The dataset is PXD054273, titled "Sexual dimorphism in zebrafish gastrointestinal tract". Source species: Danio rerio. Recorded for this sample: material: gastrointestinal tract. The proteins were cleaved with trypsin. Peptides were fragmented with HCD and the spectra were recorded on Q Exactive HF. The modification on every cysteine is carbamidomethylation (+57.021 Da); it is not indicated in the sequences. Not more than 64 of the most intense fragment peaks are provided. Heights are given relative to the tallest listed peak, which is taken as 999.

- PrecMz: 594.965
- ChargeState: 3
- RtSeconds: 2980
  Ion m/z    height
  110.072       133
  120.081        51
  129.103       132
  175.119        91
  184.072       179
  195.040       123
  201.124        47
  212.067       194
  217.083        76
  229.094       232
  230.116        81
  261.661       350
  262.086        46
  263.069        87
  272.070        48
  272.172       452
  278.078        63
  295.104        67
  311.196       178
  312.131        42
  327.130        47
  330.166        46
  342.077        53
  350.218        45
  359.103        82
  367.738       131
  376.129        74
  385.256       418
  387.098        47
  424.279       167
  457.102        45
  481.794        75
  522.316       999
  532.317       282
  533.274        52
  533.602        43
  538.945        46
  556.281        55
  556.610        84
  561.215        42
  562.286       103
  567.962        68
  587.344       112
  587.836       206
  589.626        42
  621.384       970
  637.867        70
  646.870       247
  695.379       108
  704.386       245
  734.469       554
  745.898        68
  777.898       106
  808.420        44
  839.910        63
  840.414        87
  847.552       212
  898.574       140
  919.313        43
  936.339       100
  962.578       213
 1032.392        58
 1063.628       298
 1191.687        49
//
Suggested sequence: NNM[Oxidation]DTQTDIIVHLPR
Conf.: secure, 99%
PTMs: oxidation on M3 | Theoretical neutral mass: 1781.8730 Da | Matched intensity: 82% | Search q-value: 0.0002 | Precursor neutral mass: 1781.873 Da | Order taken from the database: none
Identified fragments:
110.072	Imm-H
175.119	y1
212.067	b2-17
217.083	int(DT)
229.094	b2
230.116	int(TQ)
261.661	y4(2+)
262.086	int(NM[Oxidation])
263.069	int(M[Oxidation]D)
272.172	y2
311.196	y5(2+)
312.131	b3-64
330.166	int(TDI)
350.218	int(IVH)
359.103	b3-17
367.738	y6(2+)
376.129	b3
385.256	y3
424.279	y7(2+)
481.794	y8(2+)
522.316	y4
532.317	y9(2+)
587.344	y10-18(2+)
587.836	y10-17(2+)
621.384	y5
637.867	y11-18(2+)
646.870	y11(2+)
695.379	y12-18(2+)
704.386	y12(2+)
734.469	y6
745.898	y13-64(2+)
777.898	y13(2+)
847.552	y7
919.313	b8-17
936.339	b8
962.578	y8
1032.392	b9-17
1063.628	y9
1191.687	y10